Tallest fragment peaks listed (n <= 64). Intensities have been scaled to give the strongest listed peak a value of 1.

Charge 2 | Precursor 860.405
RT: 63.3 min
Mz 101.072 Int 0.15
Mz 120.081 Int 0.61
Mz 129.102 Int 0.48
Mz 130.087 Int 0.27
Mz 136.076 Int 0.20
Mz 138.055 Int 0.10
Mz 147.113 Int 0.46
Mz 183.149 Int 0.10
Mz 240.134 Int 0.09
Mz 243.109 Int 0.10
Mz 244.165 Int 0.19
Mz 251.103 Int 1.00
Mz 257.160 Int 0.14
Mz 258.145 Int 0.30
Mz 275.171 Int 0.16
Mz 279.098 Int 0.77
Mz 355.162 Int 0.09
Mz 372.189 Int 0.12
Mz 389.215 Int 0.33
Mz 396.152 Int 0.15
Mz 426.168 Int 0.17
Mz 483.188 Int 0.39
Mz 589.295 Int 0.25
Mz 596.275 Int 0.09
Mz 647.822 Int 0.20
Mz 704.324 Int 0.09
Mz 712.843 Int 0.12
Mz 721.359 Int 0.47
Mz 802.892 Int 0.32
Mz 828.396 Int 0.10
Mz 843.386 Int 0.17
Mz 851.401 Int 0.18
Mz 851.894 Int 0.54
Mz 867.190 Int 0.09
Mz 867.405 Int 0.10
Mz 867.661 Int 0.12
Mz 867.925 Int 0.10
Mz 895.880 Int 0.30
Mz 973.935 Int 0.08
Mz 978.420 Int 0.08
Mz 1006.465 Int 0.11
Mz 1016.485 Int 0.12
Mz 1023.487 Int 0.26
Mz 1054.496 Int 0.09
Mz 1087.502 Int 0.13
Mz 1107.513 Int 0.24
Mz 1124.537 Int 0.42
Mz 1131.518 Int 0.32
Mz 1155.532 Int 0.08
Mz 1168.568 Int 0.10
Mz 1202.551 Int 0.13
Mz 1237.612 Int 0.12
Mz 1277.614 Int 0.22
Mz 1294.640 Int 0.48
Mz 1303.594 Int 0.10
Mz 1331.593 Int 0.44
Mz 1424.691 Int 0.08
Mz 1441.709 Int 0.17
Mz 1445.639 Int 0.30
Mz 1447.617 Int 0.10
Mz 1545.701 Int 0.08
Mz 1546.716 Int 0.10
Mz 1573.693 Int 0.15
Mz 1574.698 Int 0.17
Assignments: 147.113 y1 +K | 275.171 y2 +Q | 389.215 y3 +N | 589.295 y5 +AE | 704.324 y6 +D | 1023.487 y8 +YR | 1124.537 y9 +T | 1237.612 y10 +L | 1294.640 y11 +G | 647.822 y11(2+) | 1441.709 y12 +F | 721.359 y12(2+) | 802.892 y13(2+) +Y | 279.098 b2 +DY | 426.168 b3 +F | 483.188 b4 +G | 596.275 b5 +L | 1016.485 b8 +TYR | 1131.518 b9 +D | 1202.551 b10 +A | 1331.593 b11 +E | 1445.639 b12 +N | 1573.693 b13 +Q | 129.102 y1-H2O | 130.087 y1-NH3 | 257.160 y2-H2O | 258.145 y2-NH3 | 372.189 y3-NH3 | 1006.465 y8-NH3 | 1107.513 y9-NH3 | 1277.614 y11-NH3 | 1424.691 y12-NH3 | 712.843 y12-NH3(2+) | 251.103 a2 | 1303.594 a11 | 1545.701 a13 | 851.401 precursor-H2O(2+) | 851.894 precursor-NH3(2+) | 243.109 internal NQ | 101.072 imm(Q) | 120.081 imm(F) | 136.076 imm(Y) | 1546.716 a13 isotope | 1574.698 b13 isotope
Suggested sequence: DYFGLTYRDAENQK
ID confidence: very strong, 99%
Elemental formula: C76H110N20O26 | Calculated mass: 1718.7900 Da | Intensity explained: 83% | Measured neutral mass: 1718.795 Da

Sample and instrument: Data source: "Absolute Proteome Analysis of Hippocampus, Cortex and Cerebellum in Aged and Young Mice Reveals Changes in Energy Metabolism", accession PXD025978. Taxonomy: Mus musculus. The sample: strain: C57BL/10J; extract: SDS lysate, MED FASP LysC and trypsin digest. The protein sample was treated with trypsin for digestion. Instrument: Q Exactive HF, HCD.